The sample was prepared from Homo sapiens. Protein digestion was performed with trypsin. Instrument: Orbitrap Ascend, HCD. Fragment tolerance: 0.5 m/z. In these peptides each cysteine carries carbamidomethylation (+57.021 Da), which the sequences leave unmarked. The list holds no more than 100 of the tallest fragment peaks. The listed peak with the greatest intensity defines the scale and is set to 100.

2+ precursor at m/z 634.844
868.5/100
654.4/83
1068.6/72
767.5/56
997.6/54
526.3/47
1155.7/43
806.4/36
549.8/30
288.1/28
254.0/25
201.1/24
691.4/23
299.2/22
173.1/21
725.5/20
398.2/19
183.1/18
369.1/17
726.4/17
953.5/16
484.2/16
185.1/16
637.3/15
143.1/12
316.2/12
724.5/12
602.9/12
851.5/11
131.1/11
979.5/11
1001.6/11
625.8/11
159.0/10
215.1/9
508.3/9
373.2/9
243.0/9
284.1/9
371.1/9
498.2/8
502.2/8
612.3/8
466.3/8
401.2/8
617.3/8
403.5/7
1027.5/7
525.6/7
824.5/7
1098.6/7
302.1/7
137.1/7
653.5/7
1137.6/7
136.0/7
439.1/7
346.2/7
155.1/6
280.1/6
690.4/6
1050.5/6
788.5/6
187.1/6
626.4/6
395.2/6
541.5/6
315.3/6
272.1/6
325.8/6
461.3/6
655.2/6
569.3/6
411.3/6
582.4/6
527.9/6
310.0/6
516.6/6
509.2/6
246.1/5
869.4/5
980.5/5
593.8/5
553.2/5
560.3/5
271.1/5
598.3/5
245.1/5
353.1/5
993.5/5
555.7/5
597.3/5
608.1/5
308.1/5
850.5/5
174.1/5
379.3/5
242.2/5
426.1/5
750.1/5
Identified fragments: 185.1 is y1 | 299.2 is y2 | 398.2 is y3 | 526.3 is y4 | 654.4 is y5 | 767.5 is y6 | 868.5 is y7 | 997.6 is y8 | 1068.6 is y9 | 1155.7 is y10 | 201.1 is b2 | 401.2 is b4 | 502.2 is b5 | 508.3 is y4-18 | 637.3 is y5-17 | 850.5 is y7-18 | 851.5 is y7-17 | 979.5 is y8-18 | 1050.5 is y9-18 | 1137.6 is y10-18 | 183.1 is b2-18 | 484.2 is b5-18 | 597.3 is b6-18 | 725.5 is b7-18 | 953.5 is b9-17 | 173.1 is a2 | 373.2 is a4 | 625.8 is precursor-18(2+) | 655.2 is y5+i | 869.4 is y7+i
Candidate peptides:
- LSAETLQQVNR(+10), 0.99
Elemental formula: C46[13C]6H91N13[15N]4O19
Calculated mass: 1267.6760 Da
Intensity explained: 55%
Bonds covered: 10 of 10
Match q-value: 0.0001
From protein: Pseudouridylate synthase 1 homolog (PUS1, Q9Y606)
Location: 224-234
Observed mass: 1267.673 Da
Order not shown by the fragments: none